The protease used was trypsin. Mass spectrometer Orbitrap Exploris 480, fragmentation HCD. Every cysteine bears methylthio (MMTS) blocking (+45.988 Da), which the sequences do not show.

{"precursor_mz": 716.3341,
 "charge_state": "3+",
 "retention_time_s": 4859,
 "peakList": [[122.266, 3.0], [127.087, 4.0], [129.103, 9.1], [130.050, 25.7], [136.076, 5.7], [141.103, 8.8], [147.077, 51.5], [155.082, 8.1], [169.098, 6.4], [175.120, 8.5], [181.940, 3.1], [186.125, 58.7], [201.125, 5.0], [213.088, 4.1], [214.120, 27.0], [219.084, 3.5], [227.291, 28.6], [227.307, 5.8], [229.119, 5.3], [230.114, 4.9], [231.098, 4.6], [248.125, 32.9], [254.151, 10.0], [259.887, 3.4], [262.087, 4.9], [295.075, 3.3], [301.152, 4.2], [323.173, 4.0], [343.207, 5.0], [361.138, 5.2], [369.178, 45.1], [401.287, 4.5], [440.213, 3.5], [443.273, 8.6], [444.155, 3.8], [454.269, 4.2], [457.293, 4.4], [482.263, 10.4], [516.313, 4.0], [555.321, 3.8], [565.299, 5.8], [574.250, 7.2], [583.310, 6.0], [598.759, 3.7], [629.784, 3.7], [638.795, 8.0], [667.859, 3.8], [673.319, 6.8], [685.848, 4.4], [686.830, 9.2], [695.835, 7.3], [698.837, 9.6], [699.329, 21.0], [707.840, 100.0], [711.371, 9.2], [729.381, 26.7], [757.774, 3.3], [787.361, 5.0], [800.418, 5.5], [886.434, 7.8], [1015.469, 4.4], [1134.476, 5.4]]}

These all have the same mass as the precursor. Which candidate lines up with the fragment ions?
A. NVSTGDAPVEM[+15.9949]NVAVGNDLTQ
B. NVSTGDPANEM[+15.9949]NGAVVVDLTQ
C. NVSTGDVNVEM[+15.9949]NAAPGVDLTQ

Option C, NVSTGDVNVEM[+15.9949]NAAPGVDLTQ.

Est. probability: 0.99
Matched peaks: y1 = 147.077, y2 = 248.125, y7 = 729.381, y8 = 800.418, b2 = 214.120, b3 = 301.152, b6 = 574.250, b7 = 673.319, b8 = 787.361, b9 = 886.434, b10 = 1015.469, y1-17 = 130.050, y2-18 = 230.114, y2-17 = 231.098, y7-18 = 711.371, a2 = 186.125, internal PGV = 254.151, internal STGD = 361.138, internal PGVD = 369.178, internal PGVDL = 482.263, internal PGVDLT = 583.310